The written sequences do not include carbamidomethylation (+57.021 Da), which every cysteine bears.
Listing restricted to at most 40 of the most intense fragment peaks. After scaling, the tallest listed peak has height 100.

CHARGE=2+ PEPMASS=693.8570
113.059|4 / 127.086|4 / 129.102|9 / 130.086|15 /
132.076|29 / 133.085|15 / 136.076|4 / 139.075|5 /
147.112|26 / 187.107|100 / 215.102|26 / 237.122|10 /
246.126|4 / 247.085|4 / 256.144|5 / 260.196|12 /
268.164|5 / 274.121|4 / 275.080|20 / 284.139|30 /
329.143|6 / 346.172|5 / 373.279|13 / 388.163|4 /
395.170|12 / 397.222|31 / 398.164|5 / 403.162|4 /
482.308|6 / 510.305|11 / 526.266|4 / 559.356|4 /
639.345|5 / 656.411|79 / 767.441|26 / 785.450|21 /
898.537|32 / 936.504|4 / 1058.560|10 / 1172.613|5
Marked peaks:
- y1-H2O, 129.102
- y1-NH3, 130.086
- y1, 147.112
- a2, 187.107
- b2, 215.102
- int(CL-CO), 246.126
- int(NC-CO), 247.085
- int(PW-CO), 256.144
- y2, 260.196
- int(CL), 274.121
- int(NC), 275.080
- int(PW), 284.139
- b3, 329.143
- y3, 373.279
- int(NCL), 388.163
- int(PWL), 397.222
- int(CLE), 403.162
- int(PWLI), 510.305
- int(LEPW), 526.266
- y4, 559.356
- y5, 656.411
- y6-H2O, 767.441
- y6, 785.450
- y7, 898.537
- y8, 1058.560
- y9, 1172.613
Candidate: DVNCLEPWLIK (prob. 99%)
Elemental formula: C63H99N15O18S; Mass error: -1.4 ppm; Share of listed intensity explained: 82%; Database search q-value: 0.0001; Protein: 3'-5' RNA helicase YTHDC2 (YTHDC2, Q9H6S0); Neutral mass: 1385.699 Da; Order taken from the database: D1-V2

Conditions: Material from Homo sapiens was analysed. Proteins were subjected to digestion with trypsin. The mass spectrometer was Q Exactive. Processing: isotope clusters collapsed and converted to charge 1; other peaks left as measured.